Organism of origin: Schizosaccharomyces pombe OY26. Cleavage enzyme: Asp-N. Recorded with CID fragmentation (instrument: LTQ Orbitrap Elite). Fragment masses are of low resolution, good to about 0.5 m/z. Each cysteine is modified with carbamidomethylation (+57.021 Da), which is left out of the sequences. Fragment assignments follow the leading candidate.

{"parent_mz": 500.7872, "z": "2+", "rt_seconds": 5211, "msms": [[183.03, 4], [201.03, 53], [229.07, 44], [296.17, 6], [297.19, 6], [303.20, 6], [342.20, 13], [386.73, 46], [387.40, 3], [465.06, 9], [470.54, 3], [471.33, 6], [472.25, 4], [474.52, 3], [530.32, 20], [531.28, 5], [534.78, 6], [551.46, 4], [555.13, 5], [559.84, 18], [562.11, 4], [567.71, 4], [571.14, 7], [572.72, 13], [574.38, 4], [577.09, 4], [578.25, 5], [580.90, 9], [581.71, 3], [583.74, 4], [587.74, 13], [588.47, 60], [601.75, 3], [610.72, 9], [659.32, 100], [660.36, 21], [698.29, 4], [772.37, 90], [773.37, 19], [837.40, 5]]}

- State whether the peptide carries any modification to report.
  Modifications to report: none.

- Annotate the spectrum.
  659.32 (y6), 772.37 (y7), 201.03 (a2), 386.73 (y7^2), 229.07 (b2), 660.36 (y6 iso1), 530.32 (y5), 773.37 (y7 iso1), 342.20 (b3), 303.20 (y3), 471.33 (b4), 531.28 (y5 iso1), 837.40 (b8-NH3), 698.29 (b6)

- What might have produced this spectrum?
  DLIENLGVK
Estimated probability: 99%

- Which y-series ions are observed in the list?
  y3, y5, y6 and y7.

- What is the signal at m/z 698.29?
  The identity of the m/z 698.29 peak is b6: the first 6 residues (DLIENL), charge 1+.

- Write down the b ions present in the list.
  b2, b3, b4 and b6.